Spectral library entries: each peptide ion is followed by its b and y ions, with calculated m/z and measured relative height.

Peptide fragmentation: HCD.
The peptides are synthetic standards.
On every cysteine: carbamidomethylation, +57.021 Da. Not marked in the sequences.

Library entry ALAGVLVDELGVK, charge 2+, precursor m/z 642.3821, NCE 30
-----
147.113 : 11 y1
185.128 : 73 b2
246.181 : 2 y2
256.166 : 17 b3
303.203 : 12 y3
313.187 : 28 b4
412.255 : 23 b5
416.287 : 11 y4
436.758 : 3 y8(2+)
525.340 : 6 b6
545.329 : 10 y5
550.322 : 1 y11(2+)
660.356 : 32 y6
759.425 : 55 y7
872.509 : 100 y8
971.577 : 14 y9
1028.599 : 43 y10
1099.636 : 52 y11
-----

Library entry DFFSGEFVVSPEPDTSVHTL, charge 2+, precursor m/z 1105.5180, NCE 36
-----
132.102 : 1 y1
233.150 : 6 y2
263.103 : 92 b2
370.208 : 98 y3
410.171 : 55 b3
469.277 : 13 y4
497.203 : 26 b4
548.269 : 4 y10(2+)
554.225 : 13 b5
556.309 : 21 y5
657.357 : 36 y6
683.267 : 59 b6
772.384 : 5 y7
830.336 : 41 b7
869.436 : 100 y8
929.404 : 22 b8
998.479 : 9 y9
1028.472 : 4 b9
1095.532 : 71 y10
1182.564 : 76 y11
1281.632 : 30 y12
1380.701 : 10 y13
1527.769 : 3 y14
-----

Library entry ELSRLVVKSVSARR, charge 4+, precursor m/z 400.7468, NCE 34
-----
175.119 : 48 y1
243.134 : 3 b2
245.148 : 3 y4(2+)
268.500 : 2 y7(3+)
294.682 : 8 y5(2+)
301.523 : 2 y8(3+)
331.220 : 1 y2
338.198 : 67 y6(2+)
402.246 : 100 y7(2+)
424.274 : 5 y11(3+)
451.780 : 82 y8(2+)
453.284 : 76 y12(3+)
486.267 : 7 b4
489.289 : 13 y4
490.979 : 26 y13(3+)
501.314 : 14 y9(2+)
557.856 : 8 y10(2+)
588.358 : 4 y5
599.351 : 6 b5
675.390 : 10 y6
698.420 : 4 b6
803.485 : 1 y7
-----